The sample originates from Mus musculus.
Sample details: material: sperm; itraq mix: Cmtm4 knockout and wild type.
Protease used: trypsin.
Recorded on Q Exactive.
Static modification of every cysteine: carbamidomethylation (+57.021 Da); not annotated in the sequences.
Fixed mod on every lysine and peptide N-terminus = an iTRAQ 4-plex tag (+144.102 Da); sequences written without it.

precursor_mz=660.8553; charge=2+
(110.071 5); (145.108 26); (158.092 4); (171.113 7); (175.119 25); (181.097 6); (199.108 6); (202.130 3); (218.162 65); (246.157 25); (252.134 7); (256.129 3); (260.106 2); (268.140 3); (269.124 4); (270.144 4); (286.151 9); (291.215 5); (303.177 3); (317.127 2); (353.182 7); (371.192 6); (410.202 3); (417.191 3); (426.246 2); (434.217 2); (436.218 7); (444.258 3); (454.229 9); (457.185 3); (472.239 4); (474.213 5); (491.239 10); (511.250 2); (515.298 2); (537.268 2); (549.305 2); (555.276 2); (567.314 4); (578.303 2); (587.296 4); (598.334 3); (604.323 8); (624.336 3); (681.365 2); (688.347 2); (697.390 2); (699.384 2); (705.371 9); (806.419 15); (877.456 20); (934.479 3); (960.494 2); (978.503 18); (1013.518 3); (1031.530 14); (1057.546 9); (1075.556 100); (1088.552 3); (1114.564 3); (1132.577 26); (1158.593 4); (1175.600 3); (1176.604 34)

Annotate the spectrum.
y1 = 175.119, y2 = 303.177, y3 = 434.217, y4 = 491.239, y5 = 604.323, y6 = 705.371, y7 = 806.419, y8 = 877.456, y9 = 978.503, y10 = 1075.556, b1 = 246.157, b3 = 444.258, b4 = 515.298, y1-17 = 158.092, y2-17 = 286.151, y3-17 = 417.191, y4-17 = 474.213, y5-17 = 587.296, y6-17 = 688.347, y9-18 = 960.494, y10-18 = 1057.546, b3-18 = 426.246, b5-18 = 598.334, b6-18 = 699.384, a1 = 218.162, int IG = 171.113, int PT-18 = 181.097, int PT = 199.108, int PTA-18 = 252.134, int MQ = 260.106, int PTA = 270.144, int GMQ = 317.127, int PTAT = 371.192, int PTATT = 472.239, cleaved tag = 145.108

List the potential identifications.
TPTATTIGMQR
Certainty: confident, 99%
Alternatives: none

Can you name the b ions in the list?
b1, b3 and b4.

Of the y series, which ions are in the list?
y1, y2, y3, y4, y5, y6, y7, y8, y9 and y10.